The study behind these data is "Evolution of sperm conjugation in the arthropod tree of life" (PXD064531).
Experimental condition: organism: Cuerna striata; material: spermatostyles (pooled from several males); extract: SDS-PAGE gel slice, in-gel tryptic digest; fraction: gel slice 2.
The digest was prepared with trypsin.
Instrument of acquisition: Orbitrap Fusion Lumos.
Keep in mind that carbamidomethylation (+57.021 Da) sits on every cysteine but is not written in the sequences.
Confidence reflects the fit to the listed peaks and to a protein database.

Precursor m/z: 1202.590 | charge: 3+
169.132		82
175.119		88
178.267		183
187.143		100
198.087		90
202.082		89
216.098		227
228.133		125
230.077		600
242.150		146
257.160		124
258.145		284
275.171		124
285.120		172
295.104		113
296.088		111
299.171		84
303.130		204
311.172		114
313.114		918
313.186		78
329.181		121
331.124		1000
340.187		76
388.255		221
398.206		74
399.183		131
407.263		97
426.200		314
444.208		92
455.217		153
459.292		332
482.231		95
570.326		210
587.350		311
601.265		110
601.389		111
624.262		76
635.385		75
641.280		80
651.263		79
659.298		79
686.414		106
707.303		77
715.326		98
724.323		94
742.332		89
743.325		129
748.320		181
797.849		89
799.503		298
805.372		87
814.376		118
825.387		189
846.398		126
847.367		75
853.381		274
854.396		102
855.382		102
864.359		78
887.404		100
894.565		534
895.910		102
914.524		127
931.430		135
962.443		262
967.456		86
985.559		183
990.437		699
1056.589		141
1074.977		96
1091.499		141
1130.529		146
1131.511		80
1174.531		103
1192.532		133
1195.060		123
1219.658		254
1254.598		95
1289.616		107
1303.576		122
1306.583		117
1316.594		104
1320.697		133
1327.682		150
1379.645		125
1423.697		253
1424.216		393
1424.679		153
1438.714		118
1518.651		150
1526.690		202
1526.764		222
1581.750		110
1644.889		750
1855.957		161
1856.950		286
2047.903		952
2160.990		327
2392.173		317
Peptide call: DNTINTTPLEDFGGHHPDPNLTYAADLVQALQK
Est. probability: 99%
Monoisotopic mass: 3604.7434 Da
Share of listed intensity explained: 49%
Source protein: phosphoglucomutase (alpha-D-glucose-1,6-bisphosphate-dependent) (g.40276, A0A1B6GLN0)
Residues: 246-278
Precursor neutral mass: 3604.748 Da
Fragment annotation: b3 = 331.124, b3-H2O = 313.114, y15 = 1644.889, b2 = 230.077, y4 = 459.292, y22 = 2392.173, b4-H2O = 426.200, y5 = 587.350, y7 = 799.503, y17 = 1856.950, y2-NH3 = 258.145, y11 = 1219.658, y26(2+) = 1423.697, NT internal = 216.098, y3 = 388.255, y5-NH3 = 570.326, a3 = 303.130, y9 = 985.559, LQ internal = 242.150, y10 = 1056.589, y12 = 1320.697, b7-NH3 = 743.325, y8 = 914.524, IN internal = 228.133, y2-H2O = 257.160, y2 = 275.171, NTI internal = 329.181, NTI-H2O internal = 311.172, y29(2+) = 1581.750, y6 = 686.414, b4 = 444.208, NT-H2O internal = 198.087, a2 = 202.082, b7-H2O = 742.332, b15-H2O(2+) = 797.849, VQA internal = 299.171, b6-H2O = 641.280, b6 = 659.298, QAL internal = 313.186, PLE internal = 340.187